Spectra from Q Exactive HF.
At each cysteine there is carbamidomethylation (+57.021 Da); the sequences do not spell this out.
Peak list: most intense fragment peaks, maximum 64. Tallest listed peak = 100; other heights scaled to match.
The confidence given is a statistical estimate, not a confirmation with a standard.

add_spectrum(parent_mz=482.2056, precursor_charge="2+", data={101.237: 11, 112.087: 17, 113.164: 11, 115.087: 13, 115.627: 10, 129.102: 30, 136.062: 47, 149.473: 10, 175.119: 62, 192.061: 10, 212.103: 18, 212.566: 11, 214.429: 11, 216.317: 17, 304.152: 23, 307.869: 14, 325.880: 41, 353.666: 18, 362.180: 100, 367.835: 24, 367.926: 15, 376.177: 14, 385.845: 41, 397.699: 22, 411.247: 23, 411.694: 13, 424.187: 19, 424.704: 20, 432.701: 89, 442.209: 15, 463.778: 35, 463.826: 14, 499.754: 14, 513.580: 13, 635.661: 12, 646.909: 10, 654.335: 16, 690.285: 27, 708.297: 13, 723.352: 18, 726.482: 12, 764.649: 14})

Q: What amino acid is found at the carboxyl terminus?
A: R (arginine).

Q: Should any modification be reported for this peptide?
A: Yes, the peptide has phosphorylation on S3.

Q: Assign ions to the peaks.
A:
m/z 175.119: y1 +R
m/z 411.247: y3 +HV
m/z 654.335: y5 +QD
m/z 723.352: y6-H3PO4
m/z 362.180: y6-H3PO4++
m/z 397.699: y7-H3PO4++
m/z 212.103: b3-H3PO4
m/z 115.087: a2
m/z 112.087: immonium R-NH3

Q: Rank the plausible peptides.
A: AAS(+79.97)QDHVR
How sure: 99%